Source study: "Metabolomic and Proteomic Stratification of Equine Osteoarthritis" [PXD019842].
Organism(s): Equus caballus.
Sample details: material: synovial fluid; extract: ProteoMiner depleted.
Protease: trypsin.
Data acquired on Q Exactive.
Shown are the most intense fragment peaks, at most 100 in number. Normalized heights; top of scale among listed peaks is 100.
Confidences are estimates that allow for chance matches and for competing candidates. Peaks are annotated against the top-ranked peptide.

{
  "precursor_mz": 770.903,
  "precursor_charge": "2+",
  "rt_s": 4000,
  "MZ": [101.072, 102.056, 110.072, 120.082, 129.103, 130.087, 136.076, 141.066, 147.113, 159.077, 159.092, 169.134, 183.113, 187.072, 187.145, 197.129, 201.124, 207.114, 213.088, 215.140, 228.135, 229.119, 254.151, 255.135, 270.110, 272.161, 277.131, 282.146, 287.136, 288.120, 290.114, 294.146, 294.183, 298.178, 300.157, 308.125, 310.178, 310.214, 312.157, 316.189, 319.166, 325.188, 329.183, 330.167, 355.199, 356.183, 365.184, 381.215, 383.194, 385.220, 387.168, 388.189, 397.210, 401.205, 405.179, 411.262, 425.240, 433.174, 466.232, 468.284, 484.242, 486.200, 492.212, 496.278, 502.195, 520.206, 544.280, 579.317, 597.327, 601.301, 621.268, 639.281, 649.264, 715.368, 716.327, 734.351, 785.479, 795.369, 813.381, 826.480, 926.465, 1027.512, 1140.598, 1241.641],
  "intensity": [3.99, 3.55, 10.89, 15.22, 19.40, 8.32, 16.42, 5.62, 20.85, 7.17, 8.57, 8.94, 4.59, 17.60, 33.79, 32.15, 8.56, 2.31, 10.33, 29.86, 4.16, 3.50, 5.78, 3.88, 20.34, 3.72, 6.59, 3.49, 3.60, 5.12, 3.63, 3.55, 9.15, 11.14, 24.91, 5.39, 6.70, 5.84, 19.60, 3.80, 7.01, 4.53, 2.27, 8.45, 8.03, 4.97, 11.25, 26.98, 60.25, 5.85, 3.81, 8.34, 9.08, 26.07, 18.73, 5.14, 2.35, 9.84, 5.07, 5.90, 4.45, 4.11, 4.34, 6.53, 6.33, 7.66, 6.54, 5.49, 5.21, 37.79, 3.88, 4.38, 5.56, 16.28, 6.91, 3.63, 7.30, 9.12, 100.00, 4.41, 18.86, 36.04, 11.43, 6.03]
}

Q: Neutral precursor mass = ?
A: Applying (m/z − 1.00728) × 2 yields 1539.791 Da.

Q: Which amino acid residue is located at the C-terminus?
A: K, lysine.

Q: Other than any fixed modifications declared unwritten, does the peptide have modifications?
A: The answer is no.

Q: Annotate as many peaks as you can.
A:
120.082: immonium F
129.103: y1-H2O
130.087: y1-NH3
136.076: immonium Y
147.113: y1
159.077: a2
187.072: b2
187.145: int(LT-CO)
197.129: int(LT-H2O)
201.124: int(DL-CO)
213.088: int(PD)
215.140: int(LT)
229.119: int(DL)
270.110: int(PDG)
272.161: a3
282.146: b3-H2O
290.114: int(GYS-H2O)
294.183: y2
298.178: int(TIT-H2O)
300.157: b3
308.125: int(GYS)
312.157: int(DLT-H2O)
316.189: int(TIT)
330.167: int(DLT)
381.215: y3
383.194: b4-H2O
401.205: b4
433.174: int(PDGY)
496.278: b5-H2O
520.206: int(PDGYS)
544.280: y4
597.327: b6-H2O
601.301: y5
716.327: y6
795.369: y7-H2O
813.381: y7
926.465: y8
1027.512: y9
1140.598: y10
1241.641: y11

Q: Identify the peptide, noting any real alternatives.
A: ADLTITLPDGYSFK (confident)